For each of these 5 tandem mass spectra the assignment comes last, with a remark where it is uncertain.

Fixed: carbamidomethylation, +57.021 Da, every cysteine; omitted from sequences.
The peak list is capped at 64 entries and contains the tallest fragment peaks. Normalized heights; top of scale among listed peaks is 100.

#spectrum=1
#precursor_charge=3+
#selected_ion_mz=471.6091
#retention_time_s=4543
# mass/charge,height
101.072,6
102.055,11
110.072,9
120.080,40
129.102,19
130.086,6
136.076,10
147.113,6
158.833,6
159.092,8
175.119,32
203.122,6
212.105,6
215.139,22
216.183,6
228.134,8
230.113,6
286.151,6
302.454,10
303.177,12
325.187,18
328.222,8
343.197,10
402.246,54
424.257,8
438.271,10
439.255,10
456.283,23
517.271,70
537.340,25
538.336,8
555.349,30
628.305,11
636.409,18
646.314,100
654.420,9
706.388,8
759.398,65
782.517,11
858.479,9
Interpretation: QTIIVVLEN(deam)VQR - secure
Modifications: deamidation on N9
Cleavages seen: 10 of 11
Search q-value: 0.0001
From protein: Apolipoprotein B-100 (APOB, P04114)
Location: 2086-2097
Matched peaks: 175.119 [y1 +R] | 303.177 [y2 +Q] | 402.246 [y3 +V] | 517.271 [y4 +N(deam)] | 646.314 [y5 +E] | 759.398 [y6 +L] | 230.113 [b2 +QT] | 343.197 [b3 +I] | 456.283 [b4 +I] | 555.349 [b5 +V] | 654.420 [b6 +V] | 286.151 [y2-NH3] | 628.305 [y5-H2O] | 212.105 [b2-H2O] | 325.187 [b3-H2O] | 438.271 [b4-H2O] | 439.255 [b4-NH3] | 537.340 [b5-H2O] | 636.409 [b6-H2O] | 101.072 [a1] | 215.139 [int. TI] | 228.134 [int. VQ] | 328.222 [int. TII] | 102.055 [imm(E)]

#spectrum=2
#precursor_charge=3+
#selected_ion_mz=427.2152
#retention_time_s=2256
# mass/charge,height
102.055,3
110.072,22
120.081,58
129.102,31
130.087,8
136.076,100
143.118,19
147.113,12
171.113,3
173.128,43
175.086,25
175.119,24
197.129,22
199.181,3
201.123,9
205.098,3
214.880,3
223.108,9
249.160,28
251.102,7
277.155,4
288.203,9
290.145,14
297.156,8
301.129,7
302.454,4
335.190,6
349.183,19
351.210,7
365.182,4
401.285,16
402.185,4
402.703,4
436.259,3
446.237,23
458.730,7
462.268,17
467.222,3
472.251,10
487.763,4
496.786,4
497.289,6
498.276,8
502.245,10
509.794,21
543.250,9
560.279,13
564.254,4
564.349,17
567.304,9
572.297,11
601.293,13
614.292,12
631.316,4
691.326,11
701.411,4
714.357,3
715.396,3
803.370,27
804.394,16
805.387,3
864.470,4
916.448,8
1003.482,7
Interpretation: IYSLW(ox)EHSTK - probable
Modifications: oxidation on W5
Cleavages seen: 7 of 9
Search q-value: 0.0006
From protein: Apolipoprotein B-100 (APOB, P04114)
Location: 3559-3568
Matched peaks: 147.113 [y1 +K] | 335.190 [y3 +ST] | 472.251 [y4 +H] | 601.293 [y5 +E] | 803.370 [y6 +W(ox)] | 402.185 [y6^2] | 916.448 [y7 +L] | 458.730 [y7^2] | 1003.482 [y8 +S] | 502.245 [y8^2] | 277.155 [b2 +IY] | 129.102 [y1-H2O] | 130.087 [y1-NH3] | 249.160 [a2] | 102.055 [imm(E)] | 110.072 [imm(H)] | 136.076 [imm(Y)]

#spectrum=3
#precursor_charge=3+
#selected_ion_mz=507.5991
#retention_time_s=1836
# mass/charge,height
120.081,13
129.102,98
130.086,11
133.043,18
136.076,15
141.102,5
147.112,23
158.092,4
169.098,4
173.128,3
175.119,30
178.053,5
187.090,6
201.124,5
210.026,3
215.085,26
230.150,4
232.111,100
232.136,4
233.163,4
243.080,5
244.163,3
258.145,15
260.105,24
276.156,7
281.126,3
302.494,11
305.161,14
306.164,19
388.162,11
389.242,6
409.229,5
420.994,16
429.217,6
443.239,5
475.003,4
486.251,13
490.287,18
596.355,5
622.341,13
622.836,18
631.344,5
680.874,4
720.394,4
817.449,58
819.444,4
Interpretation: CVQSTKPSLMIQ(deam)K - secure
Modifications: deamidation on Q12
Cleavages seen: 8 of 12
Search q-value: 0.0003
From protein: Apolipoprotein B-100 (APOB, P04114)
Location: 513-525
Matched peaks: 147.112 [y1 +K] | 276.156 [y2 +Q(deam)] | 389.242 [y3 +I] | 720.394 [y6 +SLM] | 817.449 [y7 +P] | 409.229 [y7^2] | 631.344 [y11^2] | 680.874 [y12^2 +V] | 260.105 [b2 +CV] | 388.162 [b3 +Q] | 129.102 [y1-H2O] | 130.086 [y1-NH3] | 258.145 [y2-H2O] | 622.341 [y11-H2O^2] | 622.836 [y11-NH3^2] | 133.043 [a1] | 232.111 [a2] | 173.128 [int. SL-CO] | 201.124 [int. SL] | 230.150 [int. TK] | 429.217 [int. PSLM]

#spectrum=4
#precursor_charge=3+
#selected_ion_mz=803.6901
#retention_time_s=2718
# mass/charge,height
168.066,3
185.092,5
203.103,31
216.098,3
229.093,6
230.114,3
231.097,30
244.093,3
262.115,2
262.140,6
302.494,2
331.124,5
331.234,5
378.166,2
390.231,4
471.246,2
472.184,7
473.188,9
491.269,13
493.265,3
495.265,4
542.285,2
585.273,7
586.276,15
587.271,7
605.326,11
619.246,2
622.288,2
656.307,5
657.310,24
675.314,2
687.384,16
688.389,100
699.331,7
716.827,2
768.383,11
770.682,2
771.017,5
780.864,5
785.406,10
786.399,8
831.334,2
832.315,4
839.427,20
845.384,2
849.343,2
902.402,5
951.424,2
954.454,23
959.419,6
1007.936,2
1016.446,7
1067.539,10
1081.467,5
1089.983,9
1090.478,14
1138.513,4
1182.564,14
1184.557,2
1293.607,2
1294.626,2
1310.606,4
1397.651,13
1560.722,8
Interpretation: TQ(deam)FNNNEYSQDLDAYNTKDK - secure
Modifications: deamidation on Q2
Cleavages seen: 15 of 19
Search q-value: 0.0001
From protein: Apolipoprotein B-100 (APOB, P04114)
Location: 1985-2004
Matched peaks: 262.140 [y2 +DK] | 390.231 [y3 +K] | 605.326 [y5 +NT] | 768.383 [y6 +Y] | 839.427 [y7 +A] | 954.454 [y8 +D] | 1067.539 [y9 +L] | 1182.564 [y10 +D] | 1397.651 [y12 +SQ] | 699.331 [y12^2] | 1560.722 [y13 +Y] | 780.864 [y13^2] | 845.384 [y14^2 +E] | 902.402 [y15^2 +N] | 959.419 [y16^2 +N] | 1016.446 [y17^2 +N] | 1089.983 [y18^2 +F] | 231.097 [b2 +TQ(deam)] | 378.166 [b3 +F] | 849.343 [b7] | 1293.607 [y11-NH3] | 1007.936 [y17-NH3^2] | 1081.467 [y18-NH3^2] | 831.334 [b7-H2O] | 832.315 [b7-NH3] | 203.103 [a2] | 216.098 [int. SQ] | 229.093 [int. NN] | 244.093 [int. NE] | 331.124 [int. SQD] | 1090.478 [y18^2 M+1]

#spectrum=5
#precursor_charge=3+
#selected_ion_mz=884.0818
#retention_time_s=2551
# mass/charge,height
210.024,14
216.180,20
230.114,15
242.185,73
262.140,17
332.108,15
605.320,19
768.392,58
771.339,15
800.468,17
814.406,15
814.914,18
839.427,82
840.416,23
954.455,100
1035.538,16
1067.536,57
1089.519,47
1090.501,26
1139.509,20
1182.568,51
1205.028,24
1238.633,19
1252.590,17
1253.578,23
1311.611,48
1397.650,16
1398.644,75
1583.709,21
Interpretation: LKTQFNNNEYSQ(deam)DLDAYNTKDK - uncertain or LKTQ(deam)FNNNEYSQDLDAYNTKDK - outside chance or LKTQFN(deam)NNEYSQDLDAYNTKDK - outside chance or LKTQFNN(deam)NEYSQDLDAYNTKDK - outside chance
From protein: Apolipoprotein B-100 (APOB, P04114)
Location: 1983-2004
Matched peaks (best match): 262.140 [y2 +DK] | 605.320 [y5 +NTK] | 768.392 [y6 +Y] | 839.427 [y7 +A] | 954.455 [y8 +D] | 1067.536 [y9 +L] | 1182.568 [y10 +D] | 1311.611 [y11 +Q(deam)] | 1398.644 [y12 +S] | 1205.028 [y20^2] | 242.185 [b2 +LK] | 1089.519 [b9] | 1252.590 [b10 +Y] | 1583.709 [b13 +SQ(deam)D] | 230.114 [int. TQ] | 332.108 [int. SQ(deam)D]

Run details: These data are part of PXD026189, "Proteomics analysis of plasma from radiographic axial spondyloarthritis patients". The sample analysed here came from Homo sapiens. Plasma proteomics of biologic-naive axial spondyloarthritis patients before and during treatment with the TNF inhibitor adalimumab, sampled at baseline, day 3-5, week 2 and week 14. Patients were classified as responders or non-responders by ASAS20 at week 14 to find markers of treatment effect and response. Peptides were generated by digestion with trypsin. The instrument used was Q Exactive HF.